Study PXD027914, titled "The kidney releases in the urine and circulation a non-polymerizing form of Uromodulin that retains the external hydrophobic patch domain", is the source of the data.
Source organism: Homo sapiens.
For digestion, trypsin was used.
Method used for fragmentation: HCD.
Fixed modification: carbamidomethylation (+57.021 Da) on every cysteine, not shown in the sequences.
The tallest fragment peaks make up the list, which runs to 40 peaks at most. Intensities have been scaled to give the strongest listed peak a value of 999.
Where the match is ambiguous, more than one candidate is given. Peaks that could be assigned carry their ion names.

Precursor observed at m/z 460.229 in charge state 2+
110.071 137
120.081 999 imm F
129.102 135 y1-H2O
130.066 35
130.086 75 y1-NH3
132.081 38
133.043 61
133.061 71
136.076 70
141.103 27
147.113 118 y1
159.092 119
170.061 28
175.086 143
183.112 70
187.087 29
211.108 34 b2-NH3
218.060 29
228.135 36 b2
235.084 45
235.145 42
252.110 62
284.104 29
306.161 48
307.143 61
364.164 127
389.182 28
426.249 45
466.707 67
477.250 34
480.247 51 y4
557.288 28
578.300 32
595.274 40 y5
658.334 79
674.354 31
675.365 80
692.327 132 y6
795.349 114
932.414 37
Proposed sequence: LNPDGFEK
Confidence in the match: 0.98
Mods: none
Formula: C41H62N10O14
Monoisotopic mass: 918.4447 Da
Backbone bonds with an ion: 4 of 7
Protein match: Carboxypeptidase E (CPE, P16870)
Position in protein: 157-164
Organism: Homo sapiens